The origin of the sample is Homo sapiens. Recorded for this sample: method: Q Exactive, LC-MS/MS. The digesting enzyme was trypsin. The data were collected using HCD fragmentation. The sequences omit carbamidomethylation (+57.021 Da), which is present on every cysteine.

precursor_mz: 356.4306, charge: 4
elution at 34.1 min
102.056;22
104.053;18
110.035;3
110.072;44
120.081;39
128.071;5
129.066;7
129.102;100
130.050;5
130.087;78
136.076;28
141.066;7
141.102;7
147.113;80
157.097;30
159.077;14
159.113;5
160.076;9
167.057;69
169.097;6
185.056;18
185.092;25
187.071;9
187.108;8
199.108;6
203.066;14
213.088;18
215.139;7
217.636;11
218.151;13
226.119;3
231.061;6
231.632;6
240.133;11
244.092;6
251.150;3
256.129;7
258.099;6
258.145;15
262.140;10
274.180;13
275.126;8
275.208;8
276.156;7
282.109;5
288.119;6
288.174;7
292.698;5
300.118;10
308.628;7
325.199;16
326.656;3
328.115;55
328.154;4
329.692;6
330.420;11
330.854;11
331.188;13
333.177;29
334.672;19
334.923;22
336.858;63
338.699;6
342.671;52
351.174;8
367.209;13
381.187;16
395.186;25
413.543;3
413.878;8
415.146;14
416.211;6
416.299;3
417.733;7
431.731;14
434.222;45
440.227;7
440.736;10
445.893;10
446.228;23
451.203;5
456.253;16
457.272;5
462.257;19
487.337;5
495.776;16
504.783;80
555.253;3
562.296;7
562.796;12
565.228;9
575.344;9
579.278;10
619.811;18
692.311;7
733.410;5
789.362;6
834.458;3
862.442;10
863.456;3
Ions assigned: 147.11 (y(1) +K), 276.16 (y(2) +E), 333.18 (y(3) +G), 434.22 (y(4) +T), 456.25 (y(8)²⁺), 504.78 (y(9)²⁺ +P), 336.86 (y(9)³⁺), 562.30 (y(10)²⁺ +D), 619.81 (y(11)²⁺ +D), 413.54 (y(11)³⁺), 445.89 (y(12)³⁺ +P), 334.67 (y(12)⁴⁺), 185.09 (b(2) +SP), 300.12 (b(3) +D), 415.15 (b(4) +D), 129.10 (y(1)-H2O), 130.09 (y(1)-NH3), 258.15 (y(2)-H2O), 416.21 (y(4)-H2O), 495.78 (y(9)-H2O²⁺), 282.11 (b(3)-H2O), 565.23 (b(6)-H2O), 157.10 (a(2)), 288.12 (int TGE), 325.20 (int PAR), 328.12 (int PDD), 440.23 (int DPAR), 462.26 (int PARH), 575.34 (int PARHI), 102.06 (imm(E)), 110.07 (imm(H)), 334.92 (y(12)⁴⁺ isotope)
Assignment: SPDDPARHITGEK, 0.99
Modifications: none | Molecular formula: C59H95N19O22 | Calculated monoisotopic mass: 1421.6899 Da | Mass error: +2.4 ppm | From protein: Beta-enolase (ENO3, P13929) | Taxon: Homo sapiens | Precursor neutral mass: 1421.693 Da | Stretches of unproven order: A6-I9